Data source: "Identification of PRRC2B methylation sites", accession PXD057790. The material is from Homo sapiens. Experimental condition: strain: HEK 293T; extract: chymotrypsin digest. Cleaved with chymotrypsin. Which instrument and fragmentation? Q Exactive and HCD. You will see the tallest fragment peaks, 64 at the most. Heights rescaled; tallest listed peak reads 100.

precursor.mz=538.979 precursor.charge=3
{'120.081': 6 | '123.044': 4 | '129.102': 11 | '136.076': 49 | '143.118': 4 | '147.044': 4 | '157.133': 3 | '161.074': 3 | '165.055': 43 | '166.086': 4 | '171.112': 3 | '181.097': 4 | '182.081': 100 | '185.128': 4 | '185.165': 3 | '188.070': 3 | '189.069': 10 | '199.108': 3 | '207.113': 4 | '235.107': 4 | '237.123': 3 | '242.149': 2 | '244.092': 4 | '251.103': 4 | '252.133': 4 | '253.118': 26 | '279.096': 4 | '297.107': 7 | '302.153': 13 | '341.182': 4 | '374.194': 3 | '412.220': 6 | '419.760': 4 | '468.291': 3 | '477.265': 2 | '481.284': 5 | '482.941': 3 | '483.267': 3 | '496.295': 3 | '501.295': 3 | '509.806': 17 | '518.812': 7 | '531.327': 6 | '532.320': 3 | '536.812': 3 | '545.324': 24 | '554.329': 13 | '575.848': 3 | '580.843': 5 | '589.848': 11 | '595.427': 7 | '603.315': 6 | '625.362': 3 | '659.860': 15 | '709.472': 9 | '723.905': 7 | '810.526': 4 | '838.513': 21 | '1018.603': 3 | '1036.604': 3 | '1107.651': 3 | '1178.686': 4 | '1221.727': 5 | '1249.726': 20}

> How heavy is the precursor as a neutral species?
1613.915 Da; that is (m/z − 1.00728) times 3.

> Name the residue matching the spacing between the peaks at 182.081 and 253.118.
gap=71.037; residue=alanine (A); residue mass=71.037

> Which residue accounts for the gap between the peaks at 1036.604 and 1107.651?
The residue matching the gap of 71.047 is alanine (A), residue mass 71.037.

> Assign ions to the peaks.
- y1, 182.081
- y2, 253.118
- b5, 595.427
- b6, 709.472
- b7, 838.513
- b7 2+, 419.760
- b8 2+, 468.291
- b9, 1036.604
- b9 2+, 518.812
- b10, 1107.651
- b10 2+, 554.329
- b11, 1178.686
- b11 2+, 589.848
- b12, 1249.726
- b12 2+, 625.362
- y2-H2O, 235.107
- b9-H2O, 1018.603
- b9-H2O 2+, 509.806
- b10-H2O 2+, 545.324
- b11-H2O 2+, 580.843
- a2, 185.165
- a12, 1221.727
- internal AI-CO, 157.133
- internal PT-CO, 171.112
- internal PT-H2O, 181.097
- internal AI, 185.128
- internal PT, 199.108
- internal NE, 244.092
- internal PTAA, 341.182
- internal PTAAA, 412.220
- imm(Y), 136.076

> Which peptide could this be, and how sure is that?
1) VLRIINEPTAAAIAY (0.99)

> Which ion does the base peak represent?
The ion at m/z 182.081 is y1, corresponding to the last residue (Y), charge 1+.